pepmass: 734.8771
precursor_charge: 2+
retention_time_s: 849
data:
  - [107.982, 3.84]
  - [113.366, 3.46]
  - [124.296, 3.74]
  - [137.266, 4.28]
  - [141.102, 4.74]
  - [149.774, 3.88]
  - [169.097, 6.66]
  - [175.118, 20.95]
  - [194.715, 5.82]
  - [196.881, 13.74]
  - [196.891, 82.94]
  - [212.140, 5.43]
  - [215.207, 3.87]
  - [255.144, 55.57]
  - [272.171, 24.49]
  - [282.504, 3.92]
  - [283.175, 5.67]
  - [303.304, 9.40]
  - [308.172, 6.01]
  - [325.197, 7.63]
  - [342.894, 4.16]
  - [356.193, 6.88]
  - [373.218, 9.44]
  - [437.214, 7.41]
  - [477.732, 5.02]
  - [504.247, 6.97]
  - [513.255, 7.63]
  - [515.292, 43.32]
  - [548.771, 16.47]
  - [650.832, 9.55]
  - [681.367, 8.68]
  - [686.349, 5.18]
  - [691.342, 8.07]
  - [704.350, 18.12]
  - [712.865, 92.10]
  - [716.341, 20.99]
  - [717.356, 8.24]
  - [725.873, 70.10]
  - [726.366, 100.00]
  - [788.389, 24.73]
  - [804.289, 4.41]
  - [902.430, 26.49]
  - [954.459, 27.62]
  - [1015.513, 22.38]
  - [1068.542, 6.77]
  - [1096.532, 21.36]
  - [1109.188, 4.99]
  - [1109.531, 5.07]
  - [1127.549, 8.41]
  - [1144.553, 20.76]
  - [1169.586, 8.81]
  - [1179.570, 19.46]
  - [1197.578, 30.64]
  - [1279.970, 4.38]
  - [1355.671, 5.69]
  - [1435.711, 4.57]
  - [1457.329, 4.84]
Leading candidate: PARELNGSEAATPR
ID confidence: 0.99
Formula: C60H101N21O22 | Precursor mass error: -2.3 ppm | Explained intensity: 65% | Bonds covered: 11 of 13 | From protein: RNA polymerase II subunit A C-terminal domain phosphatase (CTDP1, Q9Y5B0) | Measured neutral mass: 1467.740 Da
Fragment matches: 175.118 y1, 272.171 y2, 373.218 y3, 515.292 y5, 788.389 y8, 902.430 y9, 1015.513 y10, 1144.553 y11, 650.832 y12^2, 686.349 y13^2, 169.097 b2, 325.197 b3, 681.367 b6, 954.459 b9, 477.732 b9^2, 513.255 b10^2, 1096.532 b11, 548.771 b11^2, 1197.578 b12, 255.144 y2-NH3, 356.193 y3-NH3, 308.172 b3-NH3, 437.214 b4-NH3, 504.247 b10-H2O^2, 1179.570 b12-H2O, 141.102 a2, 1068.542 a11, 1169.586 a12, 725.873 prec-H2O^2, 726.366 prec-NH3^2

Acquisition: The sample was prepared from Homo sapiens. Sample conditions: strain: HEK293; material: cells; extract: total proteome; method: SILAC labelling; fraction: 02. The peptides result from digestion with trypsin. Fragmented by HCD.